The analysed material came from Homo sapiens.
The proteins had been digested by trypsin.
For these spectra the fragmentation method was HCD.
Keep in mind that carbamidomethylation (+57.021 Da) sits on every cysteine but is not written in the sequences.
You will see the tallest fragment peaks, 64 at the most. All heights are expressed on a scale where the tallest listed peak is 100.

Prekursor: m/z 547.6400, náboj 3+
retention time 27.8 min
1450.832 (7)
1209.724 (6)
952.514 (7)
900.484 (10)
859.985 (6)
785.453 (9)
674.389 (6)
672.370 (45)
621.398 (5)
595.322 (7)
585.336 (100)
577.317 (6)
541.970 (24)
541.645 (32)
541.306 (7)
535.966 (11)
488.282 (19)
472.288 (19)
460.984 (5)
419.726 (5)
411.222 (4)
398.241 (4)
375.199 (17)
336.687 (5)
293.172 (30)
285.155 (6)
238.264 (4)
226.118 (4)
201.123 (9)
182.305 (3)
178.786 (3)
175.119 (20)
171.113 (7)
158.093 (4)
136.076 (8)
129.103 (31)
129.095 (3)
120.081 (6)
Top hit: QQN[Deamidated]KLKDLSPIAER
Estimated confidence: toss-up
Next best: QQ[Deamidated]NKLKDLSPIAER (long shot); Q[Deamidated]QNKLKDLSPIAER (long shot)
Protein: Voltage-gated potassium channel subunit beta-1 (KCNAB1, Q14722)
Protein positions: 337-350
Organism: Homo sapiens
Fragment ions (first sequence):
| m/z | ion |
|---|---|
| 175.119 | y1 |
| 375.199 | y3 |
| 488.282 | y4 |
| 585.336 | y5 |
| 293.172 | y5^2 |
| 672.370 | y6 |
| 336.687 | y6^2 |
| 785.453 | y7 |
| 900.484 | y8 |
| 577.317 | b10^2 |
| 158.093 | y1-17 |
| 595.322 | b5-18 |
| 419.726 | b7-18^2 |
| 952.514 | b8-17 |
| 201.123 | internal-LS |
| 411.222 | internal-PIAE |